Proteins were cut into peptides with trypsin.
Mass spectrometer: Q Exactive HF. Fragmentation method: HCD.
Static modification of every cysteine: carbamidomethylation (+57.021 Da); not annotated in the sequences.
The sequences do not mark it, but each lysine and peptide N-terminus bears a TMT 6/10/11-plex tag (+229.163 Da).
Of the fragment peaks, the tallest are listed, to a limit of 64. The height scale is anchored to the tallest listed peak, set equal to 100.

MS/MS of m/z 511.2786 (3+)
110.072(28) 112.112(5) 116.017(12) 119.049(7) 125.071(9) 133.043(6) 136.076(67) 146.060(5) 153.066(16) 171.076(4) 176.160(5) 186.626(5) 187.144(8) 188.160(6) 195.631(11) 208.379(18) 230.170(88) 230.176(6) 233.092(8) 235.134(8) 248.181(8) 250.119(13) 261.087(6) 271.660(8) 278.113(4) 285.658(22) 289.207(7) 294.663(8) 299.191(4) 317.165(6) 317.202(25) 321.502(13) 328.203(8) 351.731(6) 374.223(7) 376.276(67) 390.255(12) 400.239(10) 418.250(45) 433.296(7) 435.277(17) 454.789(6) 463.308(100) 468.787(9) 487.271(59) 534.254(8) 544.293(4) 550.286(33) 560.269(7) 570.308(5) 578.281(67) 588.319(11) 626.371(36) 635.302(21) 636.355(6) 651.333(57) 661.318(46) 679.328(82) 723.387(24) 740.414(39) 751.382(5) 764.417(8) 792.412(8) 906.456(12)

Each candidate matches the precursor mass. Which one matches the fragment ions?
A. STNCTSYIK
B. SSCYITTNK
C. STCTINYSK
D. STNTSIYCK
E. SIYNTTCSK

It is C, STCTINYSK. Matching the b and y ions to the spectrum gives 3 for A, 2 for B, 10 for C, 3 for D and 3 for E.

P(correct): 99%
Ion assignments:
- y1, 376.276
- y2, 463.308
- y3, 626.371
- y4, 740.414
- b1, 317.202
- b2, 418.250
- b3, 578.281
- b4, 679.328
- b5, 792.412
- b6, 906.456
- y4-NH3, 723.387
- b2-H2O, 400.239
- b3-H2O, 560.269
- b4-H2O, 661.318
- a1, 289.207
- a2, 390.255
- a3, 550.286
- a4, 651.333
- a5, 764.417
- int. NY-CO, 250.119
- int. NY, 278.113
- Imm-C(cam), 133.043
- Imm-Y, 136.076
- tag ion, 230.170